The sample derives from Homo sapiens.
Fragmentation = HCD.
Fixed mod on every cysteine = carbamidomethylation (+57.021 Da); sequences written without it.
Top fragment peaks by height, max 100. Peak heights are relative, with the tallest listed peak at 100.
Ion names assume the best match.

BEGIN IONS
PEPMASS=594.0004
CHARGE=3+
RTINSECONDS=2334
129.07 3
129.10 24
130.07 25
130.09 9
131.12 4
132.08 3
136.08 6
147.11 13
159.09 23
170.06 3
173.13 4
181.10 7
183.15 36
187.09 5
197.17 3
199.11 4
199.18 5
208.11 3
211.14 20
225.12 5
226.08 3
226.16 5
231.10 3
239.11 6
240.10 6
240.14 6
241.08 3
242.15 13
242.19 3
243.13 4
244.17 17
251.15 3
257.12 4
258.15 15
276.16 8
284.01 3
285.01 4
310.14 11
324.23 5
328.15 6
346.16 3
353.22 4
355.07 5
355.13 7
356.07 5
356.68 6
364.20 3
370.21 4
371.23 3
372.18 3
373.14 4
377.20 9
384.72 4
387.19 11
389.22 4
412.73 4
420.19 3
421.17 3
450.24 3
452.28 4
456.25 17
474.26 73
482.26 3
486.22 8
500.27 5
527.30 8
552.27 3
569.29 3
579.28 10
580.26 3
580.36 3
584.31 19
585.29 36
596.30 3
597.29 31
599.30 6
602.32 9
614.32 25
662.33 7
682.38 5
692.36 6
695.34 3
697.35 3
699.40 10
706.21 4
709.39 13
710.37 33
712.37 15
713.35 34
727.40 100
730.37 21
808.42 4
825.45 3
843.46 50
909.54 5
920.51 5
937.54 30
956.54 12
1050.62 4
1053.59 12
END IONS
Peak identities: y1 = 147.11 | y2 = 276.16 | y3 = 377.20 | y4 = 474.26 | y5 = 602.32 | y6 = 730.37 | y7 = 843.46 | y8 = 956.54 | y9 = 1053.59 | y9^2 = 527.30 | b2 = 242.19 | b3 = 371.23 | b4 = 500.27 | b5 = 614.32 | b6 = 727.40 | b6^2 = 364.20 | b7^2 = 412.73 | b8 = 937.54 | b9 = 1050.62 | y1-H2O = 129.10 | y1-NH3 = 130.09 | y2-H2O = 258.15 | y4-H2O = 456.25 | y5-H2O = 584.31 | y5-NH3 = 585.29 | y6-H2O = 712.37 | y6-NH3 = 713.35 | y6-H2O^2 = 356.68 | y7-H2O = 825.45 | b3-H2O = 353.22 | b4-H2O = 482.26 | b5-H2O = 596.30 | b5-NH3 = 597.29 | b6-H2O = 709.39 | b6-NH3 = 710.37 | b8-NH3 = 920.51 | a6 = 699.40 | a8 = 909.54 | internal-PT-H2O = 181.10 | internal-LP-CO = 183.15 | internal-PT = 199.11 | internal-LP = 211.14 | internal-LE-H2O = 225.12 | internal-TE = 231.10 | internal-LQ = 242.15 | internal-LE = 243.13 | internal-QQ = 257.12 | internal-PTE-H2O = 310.14 | internal-LPI = 324.23 | internal-PTE = 328.15 | internal-EEN-H2O = 355.13 | internal-LQQ = 370.21 | internal-EEN = 373.14 | internal-LEEN = 486.22
Candidates, best first:
#1 KLEENLPILQQPTEK | 99%
Error: +0.9 ppm
Protein match: Perilipin-3 (PLIN3, O60664)
Protein's organism: Homo sapiens
Precursor neutral mass: 1778.979 Da
Residues whose order the peaks leave open: K1-L2